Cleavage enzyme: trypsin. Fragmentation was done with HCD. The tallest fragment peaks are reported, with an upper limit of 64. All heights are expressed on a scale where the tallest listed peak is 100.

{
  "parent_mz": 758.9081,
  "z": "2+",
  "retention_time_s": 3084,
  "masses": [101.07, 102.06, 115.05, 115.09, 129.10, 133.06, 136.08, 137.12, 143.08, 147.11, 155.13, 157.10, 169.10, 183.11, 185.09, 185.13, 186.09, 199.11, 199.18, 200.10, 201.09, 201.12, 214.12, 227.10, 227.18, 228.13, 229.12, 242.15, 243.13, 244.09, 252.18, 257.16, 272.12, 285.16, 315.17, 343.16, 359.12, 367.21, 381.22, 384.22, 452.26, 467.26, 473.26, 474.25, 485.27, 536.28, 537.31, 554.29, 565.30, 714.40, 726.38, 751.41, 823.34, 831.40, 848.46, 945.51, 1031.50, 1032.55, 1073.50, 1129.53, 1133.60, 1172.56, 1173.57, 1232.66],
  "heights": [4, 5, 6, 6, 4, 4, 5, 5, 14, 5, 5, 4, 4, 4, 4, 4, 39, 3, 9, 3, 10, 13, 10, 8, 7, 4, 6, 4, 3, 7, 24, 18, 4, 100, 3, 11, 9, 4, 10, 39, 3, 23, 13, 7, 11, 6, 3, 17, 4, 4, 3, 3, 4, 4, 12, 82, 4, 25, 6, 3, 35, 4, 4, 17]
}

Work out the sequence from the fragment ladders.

The neutral mass is 1515.802 Da for the 2+ precursor at m/z 758.9081.

The y ions, taken from the C-terminus, build up from water plus a proton (19.018):
y1 147.11: +128.09 = K
y3 381.22: +234.11 = perhaps A + Y, or F + S, or H + P (order unknown)
y4 452.26: +71.04 = A
y ion 751.41: +299.15 = perhaps L/I + W (order unknown)
y ion 848.46: +97.05 = P
y ion 945.51: +97.05 = P
y ion 1032.55: +87.04 = S
y ion 1133.60: +101.05 = T
y ion 1232.66: +99.06 = V
Delta mass, final y ion to intact peptide (MH+): 284.15 = perhaps Q + R (order unknown)

The b-ion series, read from the N-terminus, with a start of 1.007 (one proton):
b ion 115.05: +114.04 = possibly N, or G + G
b ion 186.09: +71.04 = A
b ion 285.16: +99.07 = V
b ion 384.22: +99.06 = V
b ion 485.27: +101.05 = T

So far the sequence reads [114.04 Da]AVVTSPP[299.15 Da]A[234.11 Da]K, with masses in place of the unread parts.

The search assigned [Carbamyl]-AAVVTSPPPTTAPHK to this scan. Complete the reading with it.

Gap 114.04 -> [Carbamyl]-A (114.043)
Gap 299.15 -> PTT (299.148)
Gap 234.11 -> PH (234.112)
Total: 1515.805 Da calculated, 1515.802 Da from the precursor.

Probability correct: 99%
Peaks accounted for:
y1: 147.11
y3: 381.22
y4: 452.26
y7: 751.41
y8: 848.46
y9: 945.51
y9++: 473.26
y10: 1032.55
y11: 1133.60
y12: 1232.66
b1: 115.05
b2: 186.09
b3: 285.16
b4: 384.22
b5: 485.27
y1-H2O: 129.10
y5-NH3: 536.28
y7-H2O++: 367.21
b5-H2O: 467.26
b6-H2O: 554.29
a3: 257.16
internal SP-CO: 157.10
internal AP: 169.10
internal VT-H2O: 183.11
internal SP: 185.09
internal PT: 199.11
internal VT: 201.12
internal PPPTTA: 565.30